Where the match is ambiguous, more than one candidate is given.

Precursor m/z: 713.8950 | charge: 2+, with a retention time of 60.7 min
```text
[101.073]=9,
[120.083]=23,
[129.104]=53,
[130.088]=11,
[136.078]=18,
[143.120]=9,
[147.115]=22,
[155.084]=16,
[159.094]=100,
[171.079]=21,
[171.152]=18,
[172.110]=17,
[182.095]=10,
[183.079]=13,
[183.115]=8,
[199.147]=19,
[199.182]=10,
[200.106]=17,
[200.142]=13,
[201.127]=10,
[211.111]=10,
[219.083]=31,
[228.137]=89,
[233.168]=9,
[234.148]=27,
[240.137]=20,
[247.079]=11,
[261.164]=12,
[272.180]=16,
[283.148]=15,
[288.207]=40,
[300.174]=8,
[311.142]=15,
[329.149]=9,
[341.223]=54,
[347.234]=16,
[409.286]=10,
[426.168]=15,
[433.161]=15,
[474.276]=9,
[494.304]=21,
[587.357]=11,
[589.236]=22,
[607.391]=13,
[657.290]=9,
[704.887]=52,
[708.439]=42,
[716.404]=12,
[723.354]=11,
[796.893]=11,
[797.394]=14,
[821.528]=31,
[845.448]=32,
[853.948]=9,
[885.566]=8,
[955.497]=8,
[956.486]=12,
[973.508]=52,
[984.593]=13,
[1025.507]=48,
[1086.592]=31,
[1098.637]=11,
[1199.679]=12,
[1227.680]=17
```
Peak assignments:
147.115	y1
234.148	y2
347.234	y3
494.304	y4
607.391	y5
708.439	y6
821.528	y7
984.593	y8
1098.637	y9
1227.680	y10
200.106	b2
329.149	b3
129.104	y1-H2O
130.088	y1-NH3
182.095	b2-H2O
183.079	b2-NH3
311.142	b3-H2O
426.168	b4-NH3
589.236	b5-NH3
101.073	a1
172.110	a2
704.887	precursor-H2O(2+)
120.083	F immonium
136.078	Y immonium
Interpretation: QAENYITLFLSK
Certainty: very high
Modifications: none
Elemental formula: C66H103N15O20
Calculated mass: 1425.7504 Da
Matched intensity: 37%
Measured neutral mass: 1425.775 Da
Likely also present: LNLLQEELADLR, charge 2, m/z 713.91; its peaks: b2 228.137, y2 288.207, b3 341.223, y4 474.276, y5 587.357, y6 716.404, y7 845.448, y8 973.508, y9 1086.592, y10 1199.679

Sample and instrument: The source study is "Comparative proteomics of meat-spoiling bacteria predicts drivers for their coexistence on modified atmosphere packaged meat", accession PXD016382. Sample details: material: bacterial cells; medium: meat simulation medium; time: exponential growth phase. The sample was digested using trypsin. Data were collected with HCD fragmentation on Q Exactive HF-X.